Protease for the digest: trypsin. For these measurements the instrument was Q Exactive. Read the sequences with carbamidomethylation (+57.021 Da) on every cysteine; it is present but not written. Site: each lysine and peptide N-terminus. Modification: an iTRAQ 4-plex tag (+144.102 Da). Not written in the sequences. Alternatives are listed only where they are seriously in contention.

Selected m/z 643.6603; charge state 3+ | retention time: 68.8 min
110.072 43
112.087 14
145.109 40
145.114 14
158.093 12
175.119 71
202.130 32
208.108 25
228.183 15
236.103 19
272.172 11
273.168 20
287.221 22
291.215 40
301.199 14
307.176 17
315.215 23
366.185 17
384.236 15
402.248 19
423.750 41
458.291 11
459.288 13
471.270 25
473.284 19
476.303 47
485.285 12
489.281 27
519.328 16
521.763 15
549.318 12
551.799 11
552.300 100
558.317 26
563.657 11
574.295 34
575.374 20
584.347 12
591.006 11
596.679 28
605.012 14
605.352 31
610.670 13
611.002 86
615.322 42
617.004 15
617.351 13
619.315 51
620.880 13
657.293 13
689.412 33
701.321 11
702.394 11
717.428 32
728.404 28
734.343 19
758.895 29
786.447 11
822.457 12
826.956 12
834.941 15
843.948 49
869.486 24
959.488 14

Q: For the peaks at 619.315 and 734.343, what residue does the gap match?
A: Peak-to-peak difference 115.028; matches aspartate (D), residue mass 115.027.

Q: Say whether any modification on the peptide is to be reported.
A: Reportable modification: yes; phosphorylation on S7.

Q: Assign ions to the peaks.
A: 175.119 y1 +R, 619.315 y6, 734.343 y7 +D, 552.300 y9++ +PK, 202.130 b1 +G, 315.215 b2 +L, 402.248 b3 +S, 489.281 b4 +S, 158.093 y1-NH3, 615.322 y11-H3PO4++, 758.895 y14-H3PO4++, 384.236 b3-H2O, 471.270 b4-H2O, 584.347 b5-H2O, 728.404 b7-H3PO4, 287.221 a2, 611.002 p-H3PO4+++, 485.285 internal-PKD, 112.087 Imm-R-NH3, 145.109 cleaved tag

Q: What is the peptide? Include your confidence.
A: GLSSLGS(+79.97)PKDSQGTAR
Probability correct: 99%

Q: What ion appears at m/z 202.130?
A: mz=202.130; ion=b1; description=the first residue (G), charge 1+

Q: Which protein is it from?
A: Surfeit locus protein 6 (Surf6, P70279), residues 91 to 106.

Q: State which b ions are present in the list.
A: b1, b2, b3 and b4.

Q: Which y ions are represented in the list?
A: y1, y6, y7 and y9.